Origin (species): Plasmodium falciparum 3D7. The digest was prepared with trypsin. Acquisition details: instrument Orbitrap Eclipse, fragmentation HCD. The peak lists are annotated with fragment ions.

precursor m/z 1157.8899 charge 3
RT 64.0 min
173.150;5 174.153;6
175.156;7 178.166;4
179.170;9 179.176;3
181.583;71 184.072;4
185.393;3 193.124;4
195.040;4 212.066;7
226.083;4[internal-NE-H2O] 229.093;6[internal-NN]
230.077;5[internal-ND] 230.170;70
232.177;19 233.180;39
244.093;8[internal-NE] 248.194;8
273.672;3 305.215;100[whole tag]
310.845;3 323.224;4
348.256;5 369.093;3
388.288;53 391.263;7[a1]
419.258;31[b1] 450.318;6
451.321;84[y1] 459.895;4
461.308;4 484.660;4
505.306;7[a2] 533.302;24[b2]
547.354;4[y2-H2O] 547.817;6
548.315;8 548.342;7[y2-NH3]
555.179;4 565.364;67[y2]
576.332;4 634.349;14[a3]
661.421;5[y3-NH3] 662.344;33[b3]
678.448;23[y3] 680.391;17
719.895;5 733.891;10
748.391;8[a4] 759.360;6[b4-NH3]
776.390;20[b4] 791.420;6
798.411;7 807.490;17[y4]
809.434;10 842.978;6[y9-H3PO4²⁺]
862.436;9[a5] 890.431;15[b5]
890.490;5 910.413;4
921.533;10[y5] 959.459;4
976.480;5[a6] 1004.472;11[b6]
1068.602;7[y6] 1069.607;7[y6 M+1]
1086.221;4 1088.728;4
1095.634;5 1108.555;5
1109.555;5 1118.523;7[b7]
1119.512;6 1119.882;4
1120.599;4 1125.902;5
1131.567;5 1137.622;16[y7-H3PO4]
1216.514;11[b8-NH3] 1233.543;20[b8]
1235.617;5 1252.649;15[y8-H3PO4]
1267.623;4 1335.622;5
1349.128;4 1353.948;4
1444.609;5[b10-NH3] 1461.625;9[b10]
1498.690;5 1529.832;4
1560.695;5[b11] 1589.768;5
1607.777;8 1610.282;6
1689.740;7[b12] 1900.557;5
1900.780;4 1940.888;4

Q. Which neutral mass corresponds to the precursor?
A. Applying (m/z − 1.00728) × 3 yields 3470.648 Da.

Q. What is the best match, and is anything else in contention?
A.
- [+304.2071]-NNENNNNDNNVEK[+304.2071]DS[+79.9663]FNEINK[+304.2071] (99%)